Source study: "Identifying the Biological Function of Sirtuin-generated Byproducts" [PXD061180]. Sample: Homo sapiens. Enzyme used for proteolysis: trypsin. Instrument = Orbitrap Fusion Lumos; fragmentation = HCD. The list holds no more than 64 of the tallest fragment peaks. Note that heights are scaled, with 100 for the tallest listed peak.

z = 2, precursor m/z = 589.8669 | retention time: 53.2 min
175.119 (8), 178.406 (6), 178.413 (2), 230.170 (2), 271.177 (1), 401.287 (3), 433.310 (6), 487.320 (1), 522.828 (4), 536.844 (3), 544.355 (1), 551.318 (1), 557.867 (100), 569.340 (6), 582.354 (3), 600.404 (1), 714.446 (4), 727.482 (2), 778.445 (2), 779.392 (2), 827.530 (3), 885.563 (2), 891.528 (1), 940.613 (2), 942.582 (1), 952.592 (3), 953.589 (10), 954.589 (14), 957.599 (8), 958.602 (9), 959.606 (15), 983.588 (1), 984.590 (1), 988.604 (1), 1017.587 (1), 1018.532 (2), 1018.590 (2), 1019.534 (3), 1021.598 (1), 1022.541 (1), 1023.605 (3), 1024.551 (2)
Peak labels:
* 175.119 = y1
* 401.287 = y3
* 727.482 = y6
* 551.318 = b2
* 778.445 = b4
* 891.528 = b5
* 271.177 = y2-NH3
* 487.320 = b2-CH4SO
* 600.404 = b3-CH4SO
* 714.446 = b4-CH4SO
* 827.530 = b5-CH4SO
* 940.613 = b6-CH4SO
* 557.867 = p-CH4SO(2+)
Matches:
#1 [TMTpro]-M[Oxidation]VLNLLR	likely
Precursor neutral mass: 1177.719 Da